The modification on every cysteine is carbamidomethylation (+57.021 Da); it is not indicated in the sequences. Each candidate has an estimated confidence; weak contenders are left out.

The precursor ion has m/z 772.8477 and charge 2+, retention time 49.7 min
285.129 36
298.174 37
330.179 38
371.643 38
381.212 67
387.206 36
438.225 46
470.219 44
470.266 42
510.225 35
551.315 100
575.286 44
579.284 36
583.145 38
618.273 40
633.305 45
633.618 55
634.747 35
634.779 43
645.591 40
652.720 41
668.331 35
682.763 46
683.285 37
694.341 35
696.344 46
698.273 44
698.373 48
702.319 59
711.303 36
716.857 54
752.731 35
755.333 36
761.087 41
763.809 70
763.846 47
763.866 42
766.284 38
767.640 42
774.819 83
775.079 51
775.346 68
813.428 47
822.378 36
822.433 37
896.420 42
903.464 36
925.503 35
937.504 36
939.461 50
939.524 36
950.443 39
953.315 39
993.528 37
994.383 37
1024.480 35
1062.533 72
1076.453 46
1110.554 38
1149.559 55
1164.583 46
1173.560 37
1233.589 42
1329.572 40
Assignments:
y3 +FSK 381.212
y4 +G 438.225
y5 +L 551.315
y6 +F 698.373
y8 +IN 925.503
b8 994.383
precursor-18(2+) 763.846
Leading candidate: TNCEDINFLGFSK, 50%
Observed mass: 1543.681 Da

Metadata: Sample details: organism: Macaca fascicularis; material: sperm. enzyme=trypsin. Measured on timsTOF Pro.